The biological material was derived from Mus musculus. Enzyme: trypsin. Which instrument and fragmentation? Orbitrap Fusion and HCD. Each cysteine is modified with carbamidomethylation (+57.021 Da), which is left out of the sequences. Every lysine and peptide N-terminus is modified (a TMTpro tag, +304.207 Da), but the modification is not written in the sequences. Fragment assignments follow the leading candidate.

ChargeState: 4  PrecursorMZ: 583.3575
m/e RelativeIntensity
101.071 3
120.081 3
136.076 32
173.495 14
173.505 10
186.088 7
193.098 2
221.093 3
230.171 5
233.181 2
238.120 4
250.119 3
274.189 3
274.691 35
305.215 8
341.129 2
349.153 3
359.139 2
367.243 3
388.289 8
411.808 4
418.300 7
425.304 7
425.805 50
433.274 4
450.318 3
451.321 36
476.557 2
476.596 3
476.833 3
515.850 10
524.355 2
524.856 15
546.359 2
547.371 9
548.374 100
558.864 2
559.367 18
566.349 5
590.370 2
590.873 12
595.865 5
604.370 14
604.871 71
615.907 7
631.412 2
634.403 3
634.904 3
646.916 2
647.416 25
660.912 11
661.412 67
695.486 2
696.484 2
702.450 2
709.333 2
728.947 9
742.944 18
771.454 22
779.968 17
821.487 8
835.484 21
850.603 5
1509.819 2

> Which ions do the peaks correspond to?
451.321 y1, 548.374 y2, 274.691 y2^2, 418.300 b1, 850.603 b2, 425.805 b2^2, 524.856 b4^2, 604.871 b5^2, 661.412 b6^2, 742.944 b7^2, 771.454 b8^2, 835.484 b9^2, 515.850 b4-18^2, 595.865 b5-18^2, 186.088 internal-GQ, 193.098 internal-YG-28, 221.093 internal-YG, 341.129 internal-PTC-18, 349.153 internal-YGQ, 359.139 internal-PTC, 631.412 internal-KPT, 101.071 immonium Q, 136.076 immonium Y, 305.215 tag ion

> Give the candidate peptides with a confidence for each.
LKPTCLYGQLPK (very strong, 99%)

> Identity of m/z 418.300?
m/z 418.300 = b1; the first residue (L), charge 1+.